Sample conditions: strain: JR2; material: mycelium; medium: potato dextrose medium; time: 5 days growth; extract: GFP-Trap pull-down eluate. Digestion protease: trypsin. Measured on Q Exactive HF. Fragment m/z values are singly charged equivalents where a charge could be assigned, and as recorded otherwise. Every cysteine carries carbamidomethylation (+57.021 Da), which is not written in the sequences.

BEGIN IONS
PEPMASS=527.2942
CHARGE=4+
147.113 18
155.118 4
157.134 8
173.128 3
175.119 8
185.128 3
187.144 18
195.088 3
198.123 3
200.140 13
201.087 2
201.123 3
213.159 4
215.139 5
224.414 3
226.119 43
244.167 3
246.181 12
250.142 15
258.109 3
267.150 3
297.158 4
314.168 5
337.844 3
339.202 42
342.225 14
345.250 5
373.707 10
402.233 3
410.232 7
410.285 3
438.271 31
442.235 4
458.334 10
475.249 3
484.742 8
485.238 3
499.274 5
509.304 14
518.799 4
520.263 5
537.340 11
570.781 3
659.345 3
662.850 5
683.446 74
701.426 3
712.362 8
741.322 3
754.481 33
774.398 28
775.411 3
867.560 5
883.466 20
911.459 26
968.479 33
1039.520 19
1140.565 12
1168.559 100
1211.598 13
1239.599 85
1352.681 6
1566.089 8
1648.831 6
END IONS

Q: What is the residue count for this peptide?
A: Residue count: 20.

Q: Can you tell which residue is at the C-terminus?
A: Lysine, i.e. K.

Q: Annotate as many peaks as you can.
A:
147.113: y1+
246.181: y2+
345.250: y3+
173.128: y3++
458.334: y4+
683.446: y6+
342.225: y6++
754.481: y7+
867.560: y8+
499.274: b4+
250.142: b4++
314.168: b6++
774.398: b7+
911.459: b8+
968.479: b9+
484.742: b9++
1039.520: b10+
520.263: b10++
1168.559: b11+
1239.599: b12+
1352.681: b13+
712.362: b14++
475.249: b14+++
1648.831: b16+
883.466: a8+
1140.565: a11+
1211.598: a12+
157.134: internal AI-CO
185.128: internal AI
195.088: internal HG
198.123: internal PQ-CO
201.087: internal AE
213.159: internal LV
226.119: internal PQ
258.109: internal ADA
297.158: internal APQ
339.202: internal PQL
438.271: internal PQLV
537.340: internal PQLVV

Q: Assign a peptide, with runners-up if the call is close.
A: RRADAGFHGAEAIAPQLVVK - confident, 99%

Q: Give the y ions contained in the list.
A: y1, y2, y3, y4, y6, y7 and y8.